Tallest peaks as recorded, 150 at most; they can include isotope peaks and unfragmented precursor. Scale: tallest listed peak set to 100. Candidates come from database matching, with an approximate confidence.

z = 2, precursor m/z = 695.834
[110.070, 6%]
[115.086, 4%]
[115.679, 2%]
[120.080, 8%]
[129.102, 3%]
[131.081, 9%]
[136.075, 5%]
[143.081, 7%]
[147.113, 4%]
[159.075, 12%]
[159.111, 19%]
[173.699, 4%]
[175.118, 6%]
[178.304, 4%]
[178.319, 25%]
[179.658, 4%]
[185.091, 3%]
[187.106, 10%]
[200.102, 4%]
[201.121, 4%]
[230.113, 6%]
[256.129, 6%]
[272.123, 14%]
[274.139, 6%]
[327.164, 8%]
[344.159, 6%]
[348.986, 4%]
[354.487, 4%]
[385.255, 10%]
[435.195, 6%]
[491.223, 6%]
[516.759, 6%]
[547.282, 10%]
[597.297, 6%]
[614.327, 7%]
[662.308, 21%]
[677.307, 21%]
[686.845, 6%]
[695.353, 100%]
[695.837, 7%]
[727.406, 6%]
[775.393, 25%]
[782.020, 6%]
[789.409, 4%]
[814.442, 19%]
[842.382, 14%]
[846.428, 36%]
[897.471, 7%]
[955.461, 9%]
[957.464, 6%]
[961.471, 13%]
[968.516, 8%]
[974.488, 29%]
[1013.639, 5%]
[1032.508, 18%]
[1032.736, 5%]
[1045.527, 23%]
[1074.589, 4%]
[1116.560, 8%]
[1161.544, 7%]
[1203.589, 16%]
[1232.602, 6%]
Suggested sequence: SAAEAM[+15.9949]SLNDPIR (0.99)
Modified residues: oxidation on M6
Chemical formula: C56H95N17O22S
Share of listed intensity explained: 25%
Bonds covered: 9 of 12
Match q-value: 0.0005
Identified fragments:
* 175.118 = y1
* 385.255 = y3
* 614.327 = y5
* 727.406 = y6
* 814.442 = y7
* 961.471 = y8
* 1032.508 = y9
* 516.759 = y9(2+)
* 1161.544 = y10
* 1232.602 = y11
* 159.075 = b2
* 230.113 = b3
* 597.297 = y5-NH3
* 897.471 = y8-CH4SO
* 968.516 = y9-CH4SO
* 131.081 = a2
* 695.837 = prec(2+)
* 272.123 = internal-AAE

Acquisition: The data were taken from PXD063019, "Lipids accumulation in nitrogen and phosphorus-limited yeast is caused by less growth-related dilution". The study covers Yarrowia lipolytica and Rhodotorula toruloides. Sample details: strain: IFO0880; material: cells; method: label-free data-dependent acquisition, Orbitrap Fusion Lumos. Protein cleavage by trypsin. Acquired with HCD fragmentation.